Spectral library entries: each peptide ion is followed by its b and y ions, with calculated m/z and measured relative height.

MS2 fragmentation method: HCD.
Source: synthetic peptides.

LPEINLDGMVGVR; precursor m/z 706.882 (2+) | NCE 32
[175.119,46%] "y1"
[211.144,38%] "b2"
[331.209,17%] "y3"
[340.187,89%] "b3"
[430.277,13%] "y4"
[453.271,11%] "b4"
[567.314,13%] "b5"
[618.339,89%] "y6"
[650.340,82%] "y12^2+"
[733.366,100%] "y7"
[846.450,56%] "y8"
[960.493,98%] "y9"
[1073.577,66%] "y10"
[1202.620,54%] "y11"
[1299.673,12%] "y12"

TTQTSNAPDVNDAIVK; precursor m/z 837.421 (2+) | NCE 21
[147.113,4%] "y1"
[203.103,2%] "b2"
[246.181,7%] "y2"
[331.161,5%] "b3"
[359.265,3%] "y3"
[430.302,2%] "y4"
[432.209,9%] "b4"
[519.241,4%] "b5"
[545.329,2%] "y5"
[633.284,5%] "b6"
[659.372,6%] "y6"
[672.344,1%] "y13^2+"
[704.321,33%] "b7"
[736.373,28%] "y14^2+"
[758.441,3%] "y7"
[786.897,2%] "y15^2+"
[873.468,2%] "y8"
[970.520,100%] "y9"
[1015.469,2%] "b10"
[1041.557,23%] "y10"
[1129.512,1%] "b11"
[1155.600,20%] "y11"
[1242.632,18%] "y12"
[1244.539,1%] "b12"
[1315.576,2%] "b13"
[1343.680,18%] "y13"
[1428.660,4%] "b14"
[1471.739,2%] "y14"
[1527.729,3%] "b15"

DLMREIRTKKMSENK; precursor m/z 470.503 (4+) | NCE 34
[131.081,3%] "y2^2+"
[147.113,100%] "y1"
[229.118,17%] "b2"
[261.156,41%] "y2"
[304.639,4%] "y5^2+"
[368.687,6%] "y6^2+"
[390.198,6%] "y3"
[412.236,56%] "y10^3+"
[424.580,48%] "b10^3+"
[432.734,2%] "y7^2+"
[455.250,7%] "y11^3+"
[457.747,11%] "b7^2+"
[468.260,34%] "b11^3+"
[477.230,50%] "y4"
[483.258,4%] "y8^2+"
[497.271,13%] "b12^3+"
[508.271,5%] "b8^2+"
[516.260,6%] "b4"
[540.285,39%] "b13^3+"
[550.964,16%] "y13^3+"
[572.319,33%] "b9^2+"
[578.299,24%] "b14^3+"
[608.271,19%] "y5"
[636.366,25%] "b10^2+"
[645.302,28%] "b5"
[682.372,3%] "y11^2+"
[701.887,4%] "b11^2+"
[745.403,4%] "b12^2+"
[809.924,5%] "b13^2+"

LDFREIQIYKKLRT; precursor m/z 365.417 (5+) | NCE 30
[120.066,1%] "y1"
[229.118,5%] "b2"
[259.176,2%] "y4^2+"
[276.167,12%] "y2"
[307.868,1%] "y7^3+"
[323.224,20%] "y5^2+"
[331.169,2%] "b5^2+"
[389.251,41%] "y3"
[404.756,48%] "y6^2+"
[461.298,27%] "y7^2+"
[483.296,14%] "y11^3+"
[517.346,100%] "y4"
[525.327,10%] "y8^2+"
[532.319,10%] "y12^3+"
[581.869,1%] "y9^2+"
[645.441,49%] "y5"
[661.330,19%] "b5"
[774.414,2%] "b6"
[808.504,31%] "y6"
[902.473,1%] "b7"
[921.588,3%] "y7"

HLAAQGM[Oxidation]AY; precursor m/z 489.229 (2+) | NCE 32
[182.081,60%] "y1"
[251.150,21%] "b2"
[253.118,32%] "y2"
[261.145,15%] "b5^2+"
[289.656,33%] "b6^2+"
[322.187,8%] "b3"
[363.174,17%] "b7^2+"
[393.224,13%] "b4"
[398.692,1%] "b8^2+"
[400.154,2%] "y3"
[521.283,12%] "b5"
[578.305,100%] "b6"
[725.340,38%] "b7"
[796.377,16%] "b8"

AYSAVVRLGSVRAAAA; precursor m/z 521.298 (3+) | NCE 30
[161.092,1%] "y2"
[235.108,8%] "b2"
[322.140,2%] "b3"
[393.177,1%] "b4"
[459.264,1%] "b9^2+"
[459.267,1%] "y5"
[486.291,2%] "y10^2+"
[535.825,10%] "y11^2+"
[558.336,1%] "y6"
[585.359,21%] "y12^2+"
[591.314,1%] "b6"
[620.878,17%] "y13^2+"
[645.368,1%] "y7"
[664.394,100%] "y14^2+"
[665.883,1%] "b13^2+"
[701.402,3%] "b14^2+"
[702.389,2%] "y8"
[736.920,4%] "b15^2+"
[745.926,6%] "y15^2+"
[815.473,1%] "y9"

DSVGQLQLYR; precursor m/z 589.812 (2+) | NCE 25
[175.119,10%] "y1"
[203.066,15%] "b2"
[302.135,10%] "b3"
[338.182,17%] "y2"
[346.708,1%] "y5^2+"
[359.156,9%] "b4"
[410.737,2%] "y6^2+"
[439.248,2%] "y7^2+"
[451.266,17%] "y3"
[487.215,6%] "b5"
[488.782,23%] "y8^2+"
[532.298,2%] "y9^2+"
[579.325,31%] "y4"
[600.299,7%] "b6"
[692.409,36%] "y5"
[728.357,2%] "b7"
[820.468,18%] "y6"
[841.441,3%] "b8"
[877.489,100%] "y7"
[976.557,8%] "y8"
[1004.505,2%] "b9"

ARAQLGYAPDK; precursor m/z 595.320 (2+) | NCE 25
[147.113,25%] "y1"
[228.146,3%] "b2"
[262.140,6%] "y2"
[299.177,2%] "b6^2+"
[299.183,2%] "b3"
[359.193,100%] "y3"
[380.709,3%] "b7^2+"
[416.227,4%] "b8^2+"
[427.241,3%] "b4"
[430.230,19%] "y4"
[464.754,1%] "b9^2+"
[522.267,1%] "b10^2+"
[540.325,6%] "b5"
[559.801,1%] "y10^2+"
[593.293,2%] "y5"
[597.347,4%] "b6"
[650.314,7%] "y6"
[760.410,20%] "b7"
[763.398,2%] "y7"
[831.447,74%] "b8"
[891.457,1%] "y8"
[962.494,4%] "y9"
[1043.527,19%] "b10"

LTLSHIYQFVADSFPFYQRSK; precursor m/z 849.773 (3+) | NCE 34
[147.113,1%] "y1"
[215.139,6%] "b2"
[390.246,3%] "y3"
[414.722,3%] "y6^2+"
[463.248,32%] "y7^2+"
[478.764,5%] "b8^2+"
[518.305,7%] "y4"
[536.782,4%] "y8^2+"
[552.298,15%] "b9^2+"
[552.314,15%] "b5"
[601.832,3%] "b10^2+"
[665.398,17%] "b6"
[681.368,19%] "y5"
[694.864,2%] "b12^2+"
[738.380,2%] "b13^2+"
[828.436,28%] "y6"
[828.461,28%] "b7"
[925.489,100%] "y7"
[941.960,2%] "y15^2+"
[956.520,27%] "b8"
[1067.031,1%] "y17^2+"
[1072.557,12%] "y8"
[1103.588,24%] "b9"
[1159.589,14%] "y9"
[1202.657,7%] "b10"
[1273.694,2%] "b11"
[1274.616,11%] "y10"
[1345.654,18%] "y11"
[1388.721,2%] "b12"
[1444.722,4%] "y12"
[1475.753,2%] "b13"
[1591.790,2%] "y13"
[1719.849,1%] "y14"

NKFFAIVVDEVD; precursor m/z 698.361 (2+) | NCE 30
[134.045,35%] "y1"
[233.113,63%] "y2"
[410.739,23%] "b7^2+"
[537.282,36%] "b4"
[608.319,24%] "b5"
[721.403,100%] "b6"
[820.472,73%] "b7"
[919.540,27%] "b8"
[1034.567,25%] "b9"
[1163.609,45%] "b10"

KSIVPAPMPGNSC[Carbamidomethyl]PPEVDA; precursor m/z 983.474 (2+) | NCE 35
[205.082,5%] "y2"
[216.134,2%] "b2"
[304.150,3%] "y3"
[329.218,4%] "b3"
[428.287,23%] "b4"
[525.340,4%] "b5"
[530.246,14%] "y5"
[590.313,1%] "b12^2+"
[596.377,13%] "b6"
[627.298,100%] "y6"
[693.429,1%] "b7"
[787.329,2%] "y7"
[824.470,21%] "b8"
[978.544,1%] "b10"
[1092.587,3%] "b11"
[1142.478,4%] "y11"
[1179.619,3%] "b12"
[1339.650,9%] "b13"

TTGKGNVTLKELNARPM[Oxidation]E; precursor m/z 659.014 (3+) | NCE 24
[148.060,1%] "y1"
[203.103,1%] "b2"
[295.096,1%] "y2"
[392.149,1%] "y3"
[500.793,1%] "b10^2+"
[548.250,1%] "y4"
[552.279,1%] "y9^2+"
[565.314,1%] "b11^2+"
[608.821,1%] "y10^2+"
[619.287,1%] "y5"
[621.856,1%] "b12^2+"
[658.352,5%] "b7"
[659.345,100%] "y11^2+"
[678.878,1%] "b13^2+"
[733.330,1%] "y6"
[759.400,1%] "b8"
[765.901,1%] "y13^2+"
[792.447,1%] "b15^2+"
[794.412,1%] "y14^2+"
[846.414,1%] "y7"
[858.459,1%] "y15^2+"
[872.484,1%] "b9"
[886.970,1%] "y16^2+"
[975.456,1%] "y8"
[1103.551,1%] "y9"